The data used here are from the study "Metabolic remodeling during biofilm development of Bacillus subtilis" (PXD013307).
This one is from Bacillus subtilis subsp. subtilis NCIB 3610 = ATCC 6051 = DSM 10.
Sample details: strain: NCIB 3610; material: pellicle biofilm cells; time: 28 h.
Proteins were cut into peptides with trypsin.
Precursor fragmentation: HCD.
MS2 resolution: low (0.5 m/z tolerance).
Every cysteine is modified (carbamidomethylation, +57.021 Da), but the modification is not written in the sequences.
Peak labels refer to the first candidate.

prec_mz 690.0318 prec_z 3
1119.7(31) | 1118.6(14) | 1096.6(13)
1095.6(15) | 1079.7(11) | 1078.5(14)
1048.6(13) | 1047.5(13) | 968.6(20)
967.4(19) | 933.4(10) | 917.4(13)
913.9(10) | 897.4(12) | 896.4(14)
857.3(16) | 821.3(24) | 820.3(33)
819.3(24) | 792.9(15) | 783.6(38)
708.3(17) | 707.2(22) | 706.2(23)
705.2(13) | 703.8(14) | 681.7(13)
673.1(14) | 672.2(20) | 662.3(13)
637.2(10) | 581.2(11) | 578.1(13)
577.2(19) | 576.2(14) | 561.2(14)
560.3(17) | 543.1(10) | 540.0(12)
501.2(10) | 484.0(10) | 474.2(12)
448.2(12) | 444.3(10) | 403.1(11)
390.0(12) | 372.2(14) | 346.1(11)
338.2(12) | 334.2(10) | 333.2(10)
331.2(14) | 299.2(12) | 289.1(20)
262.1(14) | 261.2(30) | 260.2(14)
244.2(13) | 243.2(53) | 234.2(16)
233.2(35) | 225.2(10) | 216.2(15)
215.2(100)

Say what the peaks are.
215.2 → a2
243.2 → b2
783.6 → y7
967.4 → y9
857.3 → y15++ or b7-NH3
1095.6 → y10
260.2 → y2
331.2 → y3
1096.6 → y10 iso1
338.2 → b3-H2O
581.2 → y5
444.3 → y4
225.2 → b2-H2O

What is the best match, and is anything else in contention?
EILECQTVQALSDHLALK (high, 99%)

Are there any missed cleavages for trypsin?
Count: 0.